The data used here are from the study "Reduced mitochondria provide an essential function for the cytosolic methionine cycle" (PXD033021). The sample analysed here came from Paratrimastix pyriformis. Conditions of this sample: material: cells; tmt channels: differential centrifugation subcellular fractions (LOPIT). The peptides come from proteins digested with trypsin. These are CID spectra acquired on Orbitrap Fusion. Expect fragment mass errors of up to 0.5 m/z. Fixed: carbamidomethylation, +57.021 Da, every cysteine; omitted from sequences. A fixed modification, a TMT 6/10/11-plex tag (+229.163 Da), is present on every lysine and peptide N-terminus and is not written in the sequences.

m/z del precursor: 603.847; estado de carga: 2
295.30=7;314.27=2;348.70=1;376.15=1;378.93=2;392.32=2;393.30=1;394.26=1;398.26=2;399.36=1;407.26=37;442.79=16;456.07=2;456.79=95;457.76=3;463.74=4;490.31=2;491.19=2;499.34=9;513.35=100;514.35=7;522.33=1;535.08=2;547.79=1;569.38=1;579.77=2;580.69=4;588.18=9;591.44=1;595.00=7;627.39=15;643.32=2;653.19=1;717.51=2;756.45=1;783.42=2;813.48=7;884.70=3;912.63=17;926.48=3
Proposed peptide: LFHWVLY [confident]
Elemental formula: C60[13C]4H88N11[15N]O11
Intensity explained: 76%
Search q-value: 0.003
Neutral mass: 1205.679 Da
Cleavage: one end was not made by the enzyme
Interpreted peaks: y2 = 295.30; b3 = 627.39; b4 = 813.48; b4^2 = 407.26; b5 = 912.63; b5^2 = 456.79; b6^2 = 513.35; a5 = 884.70; parent-18^2 = 595.00